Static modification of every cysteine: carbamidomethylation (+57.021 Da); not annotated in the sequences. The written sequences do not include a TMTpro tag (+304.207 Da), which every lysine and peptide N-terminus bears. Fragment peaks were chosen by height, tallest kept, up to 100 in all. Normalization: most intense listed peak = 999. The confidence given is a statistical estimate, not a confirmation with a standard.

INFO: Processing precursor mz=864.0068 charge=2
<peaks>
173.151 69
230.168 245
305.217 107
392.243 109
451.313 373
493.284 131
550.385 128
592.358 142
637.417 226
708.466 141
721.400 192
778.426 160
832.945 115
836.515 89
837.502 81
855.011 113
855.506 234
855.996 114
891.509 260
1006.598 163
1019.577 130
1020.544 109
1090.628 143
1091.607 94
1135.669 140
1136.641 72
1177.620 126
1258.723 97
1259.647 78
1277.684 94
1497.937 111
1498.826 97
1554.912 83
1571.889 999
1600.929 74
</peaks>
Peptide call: STVEGIQASVK (near certain, 99%)
Precursor mass error: -7.6 ppm
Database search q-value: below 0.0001
Stretches of unproven order: T2-V3
What each peak is: y1 (451.313), b6 (891.509), p-17^2+ (855.506), y3 (637.417), b4 (721.400), b5 (778.426), b8 (1090.628), b3 (592.358), y4 (708.466), y8 (1135.669), b7 (1019.577), y2 (550.385), b9 (1177.620), p-18^2+ (855.011), b1 (392.243), y5 (836.515)

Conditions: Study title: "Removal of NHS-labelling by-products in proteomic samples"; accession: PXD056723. Species in the dataset: Homo sapiens and Bos taurus. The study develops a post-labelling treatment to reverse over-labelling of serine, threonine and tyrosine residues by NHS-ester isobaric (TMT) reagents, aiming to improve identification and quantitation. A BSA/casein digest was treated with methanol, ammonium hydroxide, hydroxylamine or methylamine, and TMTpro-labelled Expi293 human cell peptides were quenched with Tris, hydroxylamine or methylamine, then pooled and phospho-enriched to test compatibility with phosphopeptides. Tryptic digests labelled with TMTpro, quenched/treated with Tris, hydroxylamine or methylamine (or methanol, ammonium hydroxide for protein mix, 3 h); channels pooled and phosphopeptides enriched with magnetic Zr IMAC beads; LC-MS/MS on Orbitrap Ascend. Conditions of this sample: strain: Expi293; material: cell line tryptic peptides; treatment: Tris quench. Proteins were cut into peptides with trypsin. Peptides were fragmented with HCD and the spectra were recorded on Orbitrap Ascend.